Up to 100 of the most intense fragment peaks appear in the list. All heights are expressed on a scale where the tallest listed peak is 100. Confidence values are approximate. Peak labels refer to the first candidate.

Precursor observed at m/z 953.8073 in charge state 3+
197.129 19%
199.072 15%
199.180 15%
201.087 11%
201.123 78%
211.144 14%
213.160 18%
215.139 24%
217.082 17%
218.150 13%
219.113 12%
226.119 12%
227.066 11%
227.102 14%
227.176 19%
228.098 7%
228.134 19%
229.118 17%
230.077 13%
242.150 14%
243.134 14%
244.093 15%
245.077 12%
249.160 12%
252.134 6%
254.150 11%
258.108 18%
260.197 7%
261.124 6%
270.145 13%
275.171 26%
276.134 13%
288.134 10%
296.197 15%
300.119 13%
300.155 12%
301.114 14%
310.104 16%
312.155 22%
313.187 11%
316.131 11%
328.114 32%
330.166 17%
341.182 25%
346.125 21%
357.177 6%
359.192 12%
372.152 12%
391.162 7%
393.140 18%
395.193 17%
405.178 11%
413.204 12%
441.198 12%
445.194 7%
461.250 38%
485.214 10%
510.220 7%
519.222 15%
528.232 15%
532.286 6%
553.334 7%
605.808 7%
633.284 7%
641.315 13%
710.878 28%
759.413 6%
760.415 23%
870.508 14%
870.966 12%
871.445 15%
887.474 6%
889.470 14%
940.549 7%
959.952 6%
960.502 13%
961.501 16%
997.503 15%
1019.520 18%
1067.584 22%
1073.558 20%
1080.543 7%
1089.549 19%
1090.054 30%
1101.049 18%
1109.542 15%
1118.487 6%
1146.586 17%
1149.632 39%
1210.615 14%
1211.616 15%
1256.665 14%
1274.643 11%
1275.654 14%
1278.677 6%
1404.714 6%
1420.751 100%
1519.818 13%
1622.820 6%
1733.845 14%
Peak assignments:
- y2 +AK, 218.150
- y3 +G, 275.171
- y4 +W, 461.250
- y5 +A, 532.286
- y7 +NL, 759.413
- y8 +Q, 887.474
- y9 +W, 1073.558
- y10 +H, 1210.615
- y10++, 605.808
- y12 +PL, 1420.751
- y12++, 710.878
- y13 +V, 1519.818
- y13++, 760.415
- y18++, 1019.520
- y19++ +Y, 1101.049
- b2 +TV, 201.123
- b3 +E, 330.166
- b4 +D, 445.194
- b3-H2O, 312.155
- b5-H2O, 528.232
- b6-H2O, 641.315
- internal DAA, 258.108
- internal NDA, 301.114
- internal EDT-H2O, 328.114
- internal EDT, 346.125
- internal NDAA, 372.152
- internal YND, 393.140
- internal DAAF, 405.178
- y10 isotope, 1211.616
Possible identities:
  TVEDTLYNDAAFVPLHWQNLAWGAK: 99%
Formula: C133H191N33O38
Theoretical neutral mass: 2858.4028 Da
Share of listed intensity explained: 40%
Cleavages seen: 15 of 24
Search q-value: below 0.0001
Neutral mass: 2858.400 Da

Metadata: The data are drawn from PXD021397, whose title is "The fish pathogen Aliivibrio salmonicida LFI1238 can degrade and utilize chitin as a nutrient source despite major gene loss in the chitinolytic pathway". The sample derives from Aliivibrio salmonicida LFI1238. Conditions of this sample: strain: LFI1238; medium: minimal medium with 1% beta-chitin as sole carbon source; time: mid-exponential phase. Enzyme used for proteolysis: trypsin. Instrument = Q Exactive; fragmentation = HCD.